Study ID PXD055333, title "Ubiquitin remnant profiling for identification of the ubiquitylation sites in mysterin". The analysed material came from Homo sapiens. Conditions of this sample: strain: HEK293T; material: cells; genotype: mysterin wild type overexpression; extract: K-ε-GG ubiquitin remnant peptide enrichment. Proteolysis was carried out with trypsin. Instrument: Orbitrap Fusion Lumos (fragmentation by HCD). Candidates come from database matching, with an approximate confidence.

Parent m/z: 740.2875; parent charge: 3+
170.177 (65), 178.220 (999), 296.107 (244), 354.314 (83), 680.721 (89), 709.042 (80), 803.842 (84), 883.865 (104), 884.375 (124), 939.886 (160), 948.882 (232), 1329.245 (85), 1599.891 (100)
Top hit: C[Carbamidomethyl]YEC[Carbamidomethyl]GEK[GG]GHYAYDC[Carbamidomethyl]HR
Conf.: 60%
Other candidates: n/a
Peaks accounted for:
170.177 65 n/a
178.220 999 n/a
296.107 244 a2
354.314 83 n/a
680.721 89 n/a
709.042 80 n/a
803.842 84 y12²⁺
883.865 104 y13²⁺
884.375 124 n/a
939.886 160 y14-NH3²⁺
948.882 232 n/a
1329.245 85 n/a
1599.891 100 n/a